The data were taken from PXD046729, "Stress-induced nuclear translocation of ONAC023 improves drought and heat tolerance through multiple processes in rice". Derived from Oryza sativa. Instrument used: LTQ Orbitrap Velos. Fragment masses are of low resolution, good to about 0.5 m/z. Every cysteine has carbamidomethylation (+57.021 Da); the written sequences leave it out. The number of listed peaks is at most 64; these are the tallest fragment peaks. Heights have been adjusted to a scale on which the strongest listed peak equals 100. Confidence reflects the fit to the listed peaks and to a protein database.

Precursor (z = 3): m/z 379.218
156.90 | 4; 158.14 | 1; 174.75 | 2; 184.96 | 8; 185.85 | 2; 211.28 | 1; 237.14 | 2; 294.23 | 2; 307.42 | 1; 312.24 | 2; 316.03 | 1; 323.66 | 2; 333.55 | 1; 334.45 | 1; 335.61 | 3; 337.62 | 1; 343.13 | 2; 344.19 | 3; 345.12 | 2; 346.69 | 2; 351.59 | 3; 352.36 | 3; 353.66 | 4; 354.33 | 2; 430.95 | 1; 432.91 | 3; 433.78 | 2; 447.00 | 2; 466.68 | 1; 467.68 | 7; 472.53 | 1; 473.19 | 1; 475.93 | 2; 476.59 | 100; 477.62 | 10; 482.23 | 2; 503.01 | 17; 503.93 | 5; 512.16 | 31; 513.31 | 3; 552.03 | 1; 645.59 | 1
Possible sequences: {"LARK[+42.0106]LS[+79.9663]GIR": "65%"}
Measured neutral mass: 1134.632 Da
Interpreted peaks:
156.90 | 4 [?]; 158.14 | 1 [?]; 174.75 | 2 [?]; 184.96 | 8 [b2]; 185.85 | 2 [?]; 211.28 | 1 [?]; 237.14 | 2 [?]; 294.23 | 2 [?]; 307.42 | 1 [?]; 312.24 | 2 [?]; 316.03 | 1 [?]; 323.66 | 2 [?]; 333.55 | 1 [?]; 334.45 | 1 [?]; 335.61 | 3 [?]; 337.62 | 1 [?]; 343.13 | 2 [?]; 344.19 | 3 [?]; 345.12 | 2 [?]; 346.69 | 2 [?]; 351.59 | 3 [?]; 352.36 | 3 [?]; 353.66 | 4 [?]; 354.33 | 2 [?]; 430.95 | 1 [?]; 432.91 | 3 [?]; 433.78 | 2 [?]; 447.00 | 2 [?]; 466.68 | 1 [?]; 467.68 | 7 [?]; 472.53 | 1 [?]; 473.19 | 1 [?]; 475.93 | 2 [?]; 476.59 | 100 [y7++]; 477.62 | 10 [?]; 482.23 | 2 [?]; 503.01 | 17 [y8-H2O++ or y8-NH3++]; 503.93 | 5 [?]; 512.16 | 31 [y4]; 513.31 | 3 [y4 isotope]; 552.03 | 1 [?]; 645.59 | 1 [?]